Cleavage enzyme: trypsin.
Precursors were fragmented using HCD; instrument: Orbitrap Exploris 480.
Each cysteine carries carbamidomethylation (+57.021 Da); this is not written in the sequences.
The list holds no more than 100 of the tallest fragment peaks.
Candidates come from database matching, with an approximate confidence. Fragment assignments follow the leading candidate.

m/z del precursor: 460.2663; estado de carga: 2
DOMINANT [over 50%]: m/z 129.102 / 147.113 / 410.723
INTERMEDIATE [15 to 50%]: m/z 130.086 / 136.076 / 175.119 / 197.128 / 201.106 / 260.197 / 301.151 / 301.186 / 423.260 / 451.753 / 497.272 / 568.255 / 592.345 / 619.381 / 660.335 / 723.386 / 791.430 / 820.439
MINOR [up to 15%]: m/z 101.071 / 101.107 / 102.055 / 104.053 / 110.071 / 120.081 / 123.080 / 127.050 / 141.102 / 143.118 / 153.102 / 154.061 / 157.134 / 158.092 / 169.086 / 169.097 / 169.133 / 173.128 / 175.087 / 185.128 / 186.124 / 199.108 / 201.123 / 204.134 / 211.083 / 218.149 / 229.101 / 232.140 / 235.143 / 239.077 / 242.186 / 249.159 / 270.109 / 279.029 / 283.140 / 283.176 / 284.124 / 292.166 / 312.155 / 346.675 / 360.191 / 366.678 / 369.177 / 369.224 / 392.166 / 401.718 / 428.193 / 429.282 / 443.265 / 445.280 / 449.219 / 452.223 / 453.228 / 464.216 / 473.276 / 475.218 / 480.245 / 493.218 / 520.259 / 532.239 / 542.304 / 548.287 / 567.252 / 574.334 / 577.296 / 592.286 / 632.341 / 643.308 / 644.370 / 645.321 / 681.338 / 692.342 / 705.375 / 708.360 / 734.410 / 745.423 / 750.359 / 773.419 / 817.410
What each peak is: 147.113: y1; 260.197: y2; 423.260: y3; 619.381: y5; 734.410: y6; 791.430: y7; 186.124: b2; 301.151: b3; 497.272: b5; 660.335: b6; 773.419: b7; 129.102: y1-H2O; 130.086: y1-NH3; 242.186: y2-H2O; 169.097: b2-NH3; 283.140: b3-H2O; 284.124: b3-NH3; 480.245: b5-NH3; 643.308: b6-NH3; 101.107: a1; 632.341: a6; 745.423: a7; 451.753: precursor-NH3++; 270.109: GDP internal; 312.155: DPV internal; 360.191: PVY internal; 369.177: GDPV internal; 473.276: PVYL internal; 475.218: DPVY internal; 136.076: immonium Y
Shortlist: {"KGDPVYLK": "99%"}
Mods: none
Calculated mass: 918.5175 Da
Error: +0.6 ppm
Share of listed intensity explained: 51%
Cleavages seen: 6 of 7
Order taken from the database: P4-V5